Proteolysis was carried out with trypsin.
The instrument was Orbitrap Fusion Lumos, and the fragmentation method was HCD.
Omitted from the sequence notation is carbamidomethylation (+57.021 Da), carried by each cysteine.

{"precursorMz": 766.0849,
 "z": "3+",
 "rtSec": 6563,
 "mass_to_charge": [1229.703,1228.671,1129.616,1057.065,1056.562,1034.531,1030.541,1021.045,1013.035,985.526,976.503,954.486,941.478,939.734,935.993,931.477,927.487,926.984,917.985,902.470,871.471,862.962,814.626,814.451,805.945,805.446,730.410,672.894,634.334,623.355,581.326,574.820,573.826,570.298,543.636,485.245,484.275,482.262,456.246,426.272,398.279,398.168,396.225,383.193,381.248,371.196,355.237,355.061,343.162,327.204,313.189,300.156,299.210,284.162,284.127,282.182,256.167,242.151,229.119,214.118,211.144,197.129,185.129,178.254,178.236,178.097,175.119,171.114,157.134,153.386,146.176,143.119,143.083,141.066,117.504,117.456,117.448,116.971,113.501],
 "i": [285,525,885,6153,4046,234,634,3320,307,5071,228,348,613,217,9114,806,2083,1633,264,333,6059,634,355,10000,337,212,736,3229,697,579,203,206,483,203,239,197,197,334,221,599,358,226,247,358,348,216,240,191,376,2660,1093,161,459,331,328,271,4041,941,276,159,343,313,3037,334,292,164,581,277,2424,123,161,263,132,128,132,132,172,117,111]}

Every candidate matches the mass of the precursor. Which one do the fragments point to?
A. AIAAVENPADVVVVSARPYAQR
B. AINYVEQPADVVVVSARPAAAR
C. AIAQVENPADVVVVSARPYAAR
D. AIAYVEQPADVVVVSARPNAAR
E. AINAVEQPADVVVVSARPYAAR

The answer is AIAAVENPADVVVVSARPYAQR, option A.

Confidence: 99%
Peak assignments: 143.083 = AA internal | 143.119 = AV-28 internal | 157.134 = a2 | 171.114 = AV internal | 175.119 = y1 | 185.129 = b2 | 229.119 = VE internal | 242.151 = AAV internal | 256.167 = b3 | 284.127 = PAD internal | 299.210 = a4 | 300.156 = AVE internal | 327.204 = b4 | 343.162 = VEN internal | 355.237 = IAAV internal | 371.196 = AAVE internal | 383.193 = PADV internal | 398.168 = NPAD internal | 398.279 = a5 | 426.272 = b5 | 482.262 = PADVV internal | 573.826 = y10^2 | 623.355 = y11^2 | 634.334 = y5 | 672.894 = y12^2 | 730.410 = y13^2 | 805.446 = y15-18^2 | 805.945 = y15-17^2 | 814.451 = y15^2 | 862.962 = y16-17^2 | 871.471 = y16^2 | 926.984 = y17-18^2 | 927.487 = y17-17^2 | 931.477 = y8-17 | 935.993 = y17^2 | 985.526 = y18^2 | 1021.045 = y19^2 | 1030.541 = y9-17 | 1034.531 = b11-17 | 1056.562 = y20^2 | 1057.065 = y20^2 iso1 | 1129.616 = y10-17 | 1228.671 = y11-17